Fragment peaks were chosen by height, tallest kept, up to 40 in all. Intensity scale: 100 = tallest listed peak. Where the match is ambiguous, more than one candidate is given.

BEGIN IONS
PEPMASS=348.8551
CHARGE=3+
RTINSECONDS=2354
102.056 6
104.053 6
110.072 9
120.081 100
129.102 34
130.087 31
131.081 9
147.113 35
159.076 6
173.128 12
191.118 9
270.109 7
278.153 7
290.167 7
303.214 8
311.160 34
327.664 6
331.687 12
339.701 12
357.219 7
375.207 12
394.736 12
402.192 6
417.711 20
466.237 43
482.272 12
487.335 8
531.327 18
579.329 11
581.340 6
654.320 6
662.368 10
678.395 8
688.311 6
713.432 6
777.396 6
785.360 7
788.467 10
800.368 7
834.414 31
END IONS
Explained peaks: 104.053: M immonium | 129.102: y1-18 | 130.087: y1-17 | 147.113: y1 | 270.109: internal PGD | 278.153: y2 | 311.160: y8^3 | 327.664: b6^2 | 331.687: y5^2 | 417.711: y7^2 | 466.237: y8^2 | 654.320: b6 | 662.368: y5 | 777.396: y6 | 834.414: y7
Ranking:
  LPGDDRLMK (0.99)
Modified residues: none
Molecular formula: C44H77N13O14S
Explained intensity: 48%
Bonds covered: 7 of 8
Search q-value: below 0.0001
Source protein: Afadin (Afdn, Q9QZQ1)
Residues: 1157-1165
Species: Mus musculus
Observed mass: 1043.543 Da
Residues whose order the peaks leave open: D5-R6

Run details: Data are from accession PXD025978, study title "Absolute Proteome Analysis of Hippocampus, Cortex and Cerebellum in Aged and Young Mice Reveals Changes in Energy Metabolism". The sample analysed here came from Mus musculus. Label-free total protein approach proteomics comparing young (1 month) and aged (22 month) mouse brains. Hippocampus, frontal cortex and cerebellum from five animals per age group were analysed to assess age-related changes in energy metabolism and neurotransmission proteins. Experimental condition: strain: C57BL/10J; extract: SDS lysate, MED FASP LysC and trypsin digest. Digestion of the proteins employed trypsin. Fragment spectra were generated by HCD and measured on Q Exactive HF.